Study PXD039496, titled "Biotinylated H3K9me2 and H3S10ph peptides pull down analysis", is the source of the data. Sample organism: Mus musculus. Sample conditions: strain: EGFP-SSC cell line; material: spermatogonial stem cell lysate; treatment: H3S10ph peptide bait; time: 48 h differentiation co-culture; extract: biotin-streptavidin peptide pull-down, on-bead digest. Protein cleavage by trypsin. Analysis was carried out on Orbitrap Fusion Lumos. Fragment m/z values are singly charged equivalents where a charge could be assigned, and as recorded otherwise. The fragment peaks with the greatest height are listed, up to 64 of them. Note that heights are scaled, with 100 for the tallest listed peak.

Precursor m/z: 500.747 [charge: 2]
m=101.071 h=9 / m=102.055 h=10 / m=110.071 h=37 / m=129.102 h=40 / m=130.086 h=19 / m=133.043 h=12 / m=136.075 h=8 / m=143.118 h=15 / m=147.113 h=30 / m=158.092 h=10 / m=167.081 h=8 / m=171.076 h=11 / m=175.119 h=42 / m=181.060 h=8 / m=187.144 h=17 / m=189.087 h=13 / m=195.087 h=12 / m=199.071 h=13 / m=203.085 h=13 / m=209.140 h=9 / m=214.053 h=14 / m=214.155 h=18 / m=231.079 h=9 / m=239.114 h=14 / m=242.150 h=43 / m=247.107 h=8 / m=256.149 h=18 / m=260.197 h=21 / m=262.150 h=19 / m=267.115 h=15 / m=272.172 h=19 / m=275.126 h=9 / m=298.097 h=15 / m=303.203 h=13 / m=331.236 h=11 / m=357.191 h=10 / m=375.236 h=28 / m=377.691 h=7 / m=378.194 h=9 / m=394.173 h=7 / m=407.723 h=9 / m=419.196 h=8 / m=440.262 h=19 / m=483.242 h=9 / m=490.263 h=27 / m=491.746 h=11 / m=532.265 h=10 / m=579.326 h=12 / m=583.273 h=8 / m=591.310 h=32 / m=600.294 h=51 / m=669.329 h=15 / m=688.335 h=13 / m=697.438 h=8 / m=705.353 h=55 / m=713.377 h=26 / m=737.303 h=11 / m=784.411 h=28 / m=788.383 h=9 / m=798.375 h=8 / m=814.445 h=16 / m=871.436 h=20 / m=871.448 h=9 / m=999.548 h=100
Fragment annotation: 102.055 = a1; 110.071 = imm H; 129.102 = y1-18; 130.086 = y1-17; 133.043 = imm C(cam); 147.113 = y1; 189.087 = a2; 199.071 = b2-18; 303.203 = y3; 357.191 = y6^2+; 440.262 = y4; 491.746 = prec-18^2+; 583.273 = y5-17; 600.294 = y5; 713.377 = y6; 737.303 = b7-18; 784.411 = y7; 871.448 = y8
Sequence: ESALC[+57.0215]HGVK
Certainty: 99%
Formula: C41H69N13O14S
Calculated mass: 999.4808 Da
Share of listed intensity explained: 31%
Backbone bonds with an ion: 7 of 8
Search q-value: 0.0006
Organism: Mus musculus
Neutral mass: 999.479 Da